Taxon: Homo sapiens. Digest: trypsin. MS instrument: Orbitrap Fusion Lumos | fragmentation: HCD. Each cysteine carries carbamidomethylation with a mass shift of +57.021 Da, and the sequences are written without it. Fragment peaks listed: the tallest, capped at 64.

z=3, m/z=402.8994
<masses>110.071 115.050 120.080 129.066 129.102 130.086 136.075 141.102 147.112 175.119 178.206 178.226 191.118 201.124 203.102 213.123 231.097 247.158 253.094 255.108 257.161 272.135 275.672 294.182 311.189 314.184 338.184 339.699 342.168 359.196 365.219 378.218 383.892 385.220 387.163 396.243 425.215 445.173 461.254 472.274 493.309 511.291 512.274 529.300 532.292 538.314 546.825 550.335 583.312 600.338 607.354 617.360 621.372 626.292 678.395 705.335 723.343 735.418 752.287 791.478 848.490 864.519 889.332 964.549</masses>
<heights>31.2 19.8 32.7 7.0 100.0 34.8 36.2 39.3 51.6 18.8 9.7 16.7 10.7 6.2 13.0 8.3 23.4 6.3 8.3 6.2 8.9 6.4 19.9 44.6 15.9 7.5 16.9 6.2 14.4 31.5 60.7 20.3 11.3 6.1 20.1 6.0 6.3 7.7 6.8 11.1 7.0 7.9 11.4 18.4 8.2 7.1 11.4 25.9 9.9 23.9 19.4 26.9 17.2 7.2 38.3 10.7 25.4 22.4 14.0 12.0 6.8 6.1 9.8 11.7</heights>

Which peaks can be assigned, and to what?
y1	147.112
y2	294.182
y3	365.219
y4	607.354
y5	678.395
y5++	339.699
y6	735.418
y7	848.490
b3	359.196
b4	472.274
b5	529.300
b6	600.338
y1-H2O	129.102
y1-NH3	130.086
b2-NH3	213.123
b3-NH3	342.168
b5-H2O	511.291
b5-NH3	512.274
b6-NH3	583.312
int(AK(+114.04)A)	385.220
int(K(+114.04)AF)	461.254
int(AK(+114.04)AF)	532.292
Imm-F	120.080

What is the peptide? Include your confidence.
KTELGAK(+114.04)AFK
ID confidence: 0.99
Not ruled out: none

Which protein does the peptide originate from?
Eukaryotic translation initiation factor 3 subunit A (EIF3A, Q14152), residues 645 to 654.

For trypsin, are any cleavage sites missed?
1, on the C-terminal side of K1.